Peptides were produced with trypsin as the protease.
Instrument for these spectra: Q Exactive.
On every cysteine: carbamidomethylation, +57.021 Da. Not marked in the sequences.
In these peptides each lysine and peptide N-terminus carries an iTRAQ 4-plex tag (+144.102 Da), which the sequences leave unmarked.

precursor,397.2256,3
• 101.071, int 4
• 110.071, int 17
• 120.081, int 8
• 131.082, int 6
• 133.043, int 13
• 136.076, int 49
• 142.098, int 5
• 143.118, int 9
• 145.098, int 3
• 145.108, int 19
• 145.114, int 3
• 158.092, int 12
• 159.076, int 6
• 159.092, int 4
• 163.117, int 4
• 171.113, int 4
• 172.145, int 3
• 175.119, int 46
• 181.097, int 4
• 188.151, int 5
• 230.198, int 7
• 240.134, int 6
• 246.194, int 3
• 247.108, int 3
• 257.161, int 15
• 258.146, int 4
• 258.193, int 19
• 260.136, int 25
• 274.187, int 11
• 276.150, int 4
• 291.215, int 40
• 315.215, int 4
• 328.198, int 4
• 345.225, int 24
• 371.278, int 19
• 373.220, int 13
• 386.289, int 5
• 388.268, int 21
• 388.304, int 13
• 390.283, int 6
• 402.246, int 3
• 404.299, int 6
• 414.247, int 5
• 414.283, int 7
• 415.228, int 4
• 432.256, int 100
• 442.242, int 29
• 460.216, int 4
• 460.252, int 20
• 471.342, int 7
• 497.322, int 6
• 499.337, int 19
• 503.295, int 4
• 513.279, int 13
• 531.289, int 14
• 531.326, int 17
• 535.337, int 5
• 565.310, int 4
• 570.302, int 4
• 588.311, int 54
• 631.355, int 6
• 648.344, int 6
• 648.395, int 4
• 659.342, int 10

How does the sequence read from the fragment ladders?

Precursor at m/z 397.2256 and 3+, hence neutral mass 1188.655 Da.

The y-ion series, read from the C-terminus, with a start of 19.018 (water plus a proton):
y1 175.119: +156.101 = R
y2 274.187: +99.068 = V
y3 345.225: +71.038 = A
y4 432.256: +87.031 = S
y5 531.326: +99.070 = V
Delta mass, final y ion to intact peptide (MH+): 658.34 = an open gap

In the b series, reading runs from the N-terminus and begins at a proton (1.007):
b1 260.136: +259.129 = D with the terminal +144.10
b2 373.220: +113.084 = L/I
b3 460.252: +87.032 = S
b4 531.289: +71.037 = A
b5 588.311: +57.022 = G
b6 659.342: +71.031 = A

For the matched peptide, DLSAGAVSAVR, the calculated mass is 1188.658 Da. The masses do not tell L from I, so that choice is not read from the ladders.

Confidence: 0.99
Fragment annotation:
- y1, 175.119
- y2, 274.187
- y3, 345.225
- y4, 432.256
- y5, 531.326
- b1, 260.136
- b2, 373.220
- b3, 460.252
- b4, 531.289
- b5, 588.311
- b6, 659.342
- y1-NH3, 158.092
- y2-NH3, 257.161
- y3-NH3, 328.198
- y4-H2O, 414.247
- y4-NH3, 415.228
- b3-H2O, 442.242
- b4-H2O, 513.279
- b5-H2O, 570.302
- a4, 503.295
- a6, 631.355
- int. SA-CO, 131.082
- int. AV-CO, 143.118
- int. SA, 159.076
- int. AV, 171.113
- int. AVS-H2O, 240.134
- int. AVS, 258.146
- whole tag, 145.108